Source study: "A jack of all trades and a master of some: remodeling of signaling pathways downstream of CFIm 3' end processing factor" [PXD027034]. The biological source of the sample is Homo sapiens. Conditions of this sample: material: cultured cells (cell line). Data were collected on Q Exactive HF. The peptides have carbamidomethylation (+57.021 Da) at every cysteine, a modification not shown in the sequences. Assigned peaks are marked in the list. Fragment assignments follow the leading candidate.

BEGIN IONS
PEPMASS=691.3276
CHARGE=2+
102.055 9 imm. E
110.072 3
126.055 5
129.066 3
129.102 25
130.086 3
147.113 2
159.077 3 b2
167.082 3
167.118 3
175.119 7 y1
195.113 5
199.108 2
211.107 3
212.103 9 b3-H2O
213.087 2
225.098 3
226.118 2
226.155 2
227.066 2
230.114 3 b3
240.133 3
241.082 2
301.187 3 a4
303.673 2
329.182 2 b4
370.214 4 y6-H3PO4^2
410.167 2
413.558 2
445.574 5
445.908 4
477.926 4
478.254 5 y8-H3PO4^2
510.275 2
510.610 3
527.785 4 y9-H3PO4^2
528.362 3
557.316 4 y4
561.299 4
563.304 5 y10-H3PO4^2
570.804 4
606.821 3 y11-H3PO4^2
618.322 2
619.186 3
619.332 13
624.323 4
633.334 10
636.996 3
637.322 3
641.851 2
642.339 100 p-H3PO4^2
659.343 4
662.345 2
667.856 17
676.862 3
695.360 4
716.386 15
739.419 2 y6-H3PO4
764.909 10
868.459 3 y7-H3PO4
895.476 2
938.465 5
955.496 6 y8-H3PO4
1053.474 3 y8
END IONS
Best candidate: ASAVSELS[Phospho]PRER (0.99)
Elemental formula: C53H93N18O23P
Theoretical neutral mass: 1380.6399 Da
Error: +0.6 ppm
Intensity explained: 46%
Bond coverage: 5 of 11
Neutral mass: 1380.641 Da
Residues whose order the peaks leave open: A1-S2, S5-S8, P9-E11